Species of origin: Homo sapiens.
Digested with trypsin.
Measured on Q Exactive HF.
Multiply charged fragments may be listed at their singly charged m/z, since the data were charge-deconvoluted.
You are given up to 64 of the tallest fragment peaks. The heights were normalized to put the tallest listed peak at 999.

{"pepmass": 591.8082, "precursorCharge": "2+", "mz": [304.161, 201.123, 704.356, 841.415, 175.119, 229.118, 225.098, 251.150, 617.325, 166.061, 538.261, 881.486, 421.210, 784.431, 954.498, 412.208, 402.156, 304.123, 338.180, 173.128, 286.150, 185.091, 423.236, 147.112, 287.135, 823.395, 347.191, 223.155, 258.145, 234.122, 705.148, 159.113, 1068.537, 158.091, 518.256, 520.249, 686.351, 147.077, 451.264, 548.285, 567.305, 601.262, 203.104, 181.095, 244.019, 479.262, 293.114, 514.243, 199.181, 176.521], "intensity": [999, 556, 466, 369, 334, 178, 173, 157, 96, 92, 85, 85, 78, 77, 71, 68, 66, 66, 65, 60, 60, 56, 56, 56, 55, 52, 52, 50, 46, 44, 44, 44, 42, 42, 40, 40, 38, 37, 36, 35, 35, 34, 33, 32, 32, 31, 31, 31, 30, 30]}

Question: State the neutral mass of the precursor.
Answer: 1181.602 Da, i.e. (m/z − 1.00728) × 2.

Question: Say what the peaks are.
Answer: {"304.161": "y2", "201.123": "a2", "704.356": "y6", "841.415": "y7", "175.119": "y1", "229.118": "b2", "225.098": "HS internal", "251.150": "IH internal", "617.325": "y5", "421.210": "y7++", "954.498": "y8", "412.208": "y7-H2O++", "338.180": "IHS internal", "286.150": "y2-H2O", "423.236": "HSVV internal", "287.135": "y2-NH3", "223.155": "IH-CO internal", "158.091": "y1-NH3", "518.256": "y4", "686.351": "y6-H2O", "451.264": "a4", "548.285": "b5-H2O", "479.262": "b4"}

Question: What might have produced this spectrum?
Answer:
* DIIHSVVDER (confident, 99%)